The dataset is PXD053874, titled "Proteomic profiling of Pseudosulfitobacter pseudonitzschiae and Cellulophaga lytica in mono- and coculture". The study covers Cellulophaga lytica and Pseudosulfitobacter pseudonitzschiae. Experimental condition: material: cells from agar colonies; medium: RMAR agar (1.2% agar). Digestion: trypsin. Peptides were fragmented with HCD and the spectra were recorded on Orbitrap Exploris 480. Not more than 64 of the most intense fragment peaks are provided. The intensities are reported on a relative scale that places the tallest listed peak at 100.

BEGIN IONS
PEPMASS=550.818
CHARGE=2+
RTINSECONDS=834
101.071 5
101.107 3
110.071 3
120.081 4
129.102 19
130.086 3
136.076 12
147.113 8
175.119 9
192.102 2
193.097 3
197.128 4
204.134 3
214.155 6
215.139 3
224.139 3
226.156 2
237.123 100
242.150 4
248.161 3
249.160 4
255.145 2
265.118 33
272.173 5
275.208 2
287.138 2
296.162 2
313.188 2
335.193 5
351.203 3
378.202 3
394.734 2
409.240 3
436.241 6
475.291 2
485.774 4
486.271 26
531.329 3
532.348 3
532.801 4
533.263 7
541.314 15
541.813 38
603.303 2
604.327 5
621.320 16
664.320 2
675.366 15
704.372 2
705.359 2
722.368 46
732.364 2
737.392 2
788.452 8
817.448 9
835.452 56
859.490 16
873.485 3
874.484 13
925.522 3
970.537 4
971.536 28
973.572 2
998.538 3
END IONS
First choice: QLALAEEAKK - confident, 99%
Calculated mass: 1099.6237 Da
Measured neutral mass: 1099.621 Da
Stretches of unproven order: Q1-L2, E7-A8
Peak labels:
  101.071 a1
  101.107 imm K
  129.102 y1-H2O
  130.086 y1-NH3
  147.113 y1
  214.155 a2
  224.139 b2-H2O
  242.150 b2
  275.208 y2
  296.162 b3-NH3
  313.188 b3
  394.734 y7 2+
  475.291 y4
  541.813 precursor-H2O 2+
  604.327 y5
  675.366 y6
  788.452 y7
  859.490 y8